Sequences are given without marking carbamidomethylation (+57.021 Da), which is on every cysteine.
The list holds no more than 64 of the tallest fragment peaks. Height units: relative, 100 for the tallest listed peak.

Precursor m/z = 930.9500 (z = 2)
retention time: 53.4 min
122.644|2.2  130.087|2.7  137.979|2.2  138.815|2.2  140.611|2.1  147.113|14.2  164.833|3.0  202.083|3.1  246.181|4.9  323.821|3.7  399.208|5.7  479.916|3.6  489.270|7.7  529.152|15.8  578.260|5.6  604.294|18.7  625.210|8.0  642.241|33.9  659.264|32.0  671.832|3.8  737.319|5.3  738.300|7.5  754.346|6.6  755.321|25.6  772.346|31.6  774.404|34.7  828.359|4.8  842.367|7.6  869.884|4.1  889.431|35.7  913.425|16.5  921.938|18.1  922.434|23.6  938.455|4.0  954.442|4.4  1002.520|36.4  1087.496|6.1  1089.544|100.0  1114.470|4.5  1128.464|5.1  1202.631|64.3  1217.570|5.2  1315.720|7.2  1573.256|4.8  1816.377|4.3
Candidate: NSDN[Deamidated]NLLSLDGLDNEVK
Confidence in the match: 0.65
Lower-ranked matches: NSDNN[Deamidated]LLSLDGLDNEVK - 0.20; N[Deamidated]SDNNLLSLDGLDNEVK - 0.10
Source protein: Trafficking protein particle complex subunit 8 (TRAPPC8, Q9Y2L5)
Location: 272-288
Peak labels (best match): {"y1-NH3": 130.087, "y1": 147.113, "b2": 202.083, "y2": 246.181, "y4": 489.270, "b5-NH3": 529.152, "y5": 604.294, "b6-NH3": 642.241, "b6": 659.264, "b7-H2O": 754.346, "b7-NH3": 755.321, "b7": 772.346, "y7": 774.404, "b8-NH3": 842.367, "y8": 889.431, "p-H2O²⁺": 921.938, "p-NH3²⁺": 922.434, "b9-H2O": 954.442, "y9": 1002.520, "b10": 1087.496, "y10": 1089.544, "y11": 1202.631, "y12": 1315.720}

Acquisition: The material is from Homo sapiens. Protein cleavage by trypsin. The method of fragmentation was HCD.